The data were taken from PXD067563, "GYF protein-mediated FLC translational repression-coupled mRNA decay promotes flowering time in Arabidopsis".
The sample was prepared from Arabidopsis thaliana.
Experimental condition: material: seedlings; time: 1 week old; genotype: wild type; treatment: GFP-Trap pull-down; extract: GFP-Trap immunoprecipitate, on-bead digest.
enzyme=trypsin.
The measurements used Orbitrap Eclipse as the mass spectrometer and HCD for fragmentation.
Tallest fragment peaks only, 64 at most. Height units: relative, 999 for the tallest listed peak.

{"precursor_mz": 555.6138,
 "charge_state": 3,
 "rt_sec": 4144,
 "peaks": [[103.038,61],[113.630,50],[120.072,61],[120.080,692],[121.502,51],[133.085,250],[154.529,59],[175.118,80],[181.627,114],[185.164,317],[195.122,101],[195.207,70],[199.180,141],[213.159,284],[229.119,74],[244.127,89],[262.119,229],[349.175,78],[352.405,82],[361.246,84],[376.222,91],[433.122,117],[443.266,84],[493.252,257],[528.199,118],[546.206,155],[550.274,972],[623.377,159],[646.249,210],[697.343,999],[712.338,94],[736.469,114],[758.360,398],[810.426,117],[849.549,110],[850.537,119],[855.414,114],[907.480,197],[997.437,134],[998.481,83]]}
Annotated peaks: y1 175.118 | y4 493.252 | y5 550.274 | y6 697.343 | y6++ 349.175 | y7 810.426 | y8 907.480 | b2 213.159 | b7 758.360 | b8 855.414 | a2 185.164 | internal LD 229.119 | internal FN 262.119 | internal DSDD 433.122 | F immonium 120.080
Peptide matches:
1. IVLDSDDPLFGGFNR, 0.99
Modified residues: none
Mass error: -0.6 ppm
Explained intensity: 65%
Bonds covered: 7 of 14
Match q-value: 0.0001
Observed mass: 1663.820 Da
Order not fixed by the main ion series: I1-V2, L3-D7, G12-N14